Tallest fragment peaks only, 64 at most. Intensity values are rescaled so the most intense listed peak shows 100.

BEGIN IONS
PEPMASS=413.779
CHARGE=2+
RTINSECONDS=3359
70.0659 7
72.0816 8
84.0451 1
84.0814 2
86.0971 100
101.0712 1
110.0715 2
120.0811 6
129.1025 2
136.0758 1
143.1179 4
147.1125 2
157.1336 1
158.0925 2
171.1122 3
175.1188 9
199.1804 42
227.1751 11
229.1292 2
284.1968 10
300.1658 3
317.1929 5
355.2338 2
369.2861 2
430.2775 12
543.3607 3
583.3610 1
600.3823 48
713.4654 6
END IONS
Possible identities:
#1 LLGIIAAR, confident
Calculated mass: 825.5436 Da | Bond coverage: 6 of 7 | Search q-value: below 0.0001 | Protein match: Conserved domain protein (MXAN_5819, Q1D067) | Location: 145-152 | Species: Myxococcus xanthus | Precursor neutral mass: 825.543 Da
Annotated peaks:
m/z 86.0971: Imm-L/I
m/z 600.3823: y6
m/z 199.1804: a2
m/z 430.2775: y4
m/z 227.1751: b2
m/z 284.1968: b3
m/z 175.1188: y1
m/z 713.4654: y7
m/z 317.1929: y3
m/z 143.1179: internal LG-CO
m/z 300.1658: y3-NH3
m/z 171.1122: internal LG
m/z 543.3607: y5
m/z 229.1292: y2-NH3
m/z 158.0925: y1-NH3
m/z 355.2338: internal GIIA
m/z 583.3610: y6-NH3

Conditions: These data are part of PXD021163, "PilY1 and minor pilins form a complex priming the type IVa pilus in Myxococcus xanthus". Source species: Myxococcus xanthus DK 1622. Conditions of this sample: strain: DK1622 derivative. Peptides were produced with trypsin as the protease. Acquired on Q Exactive.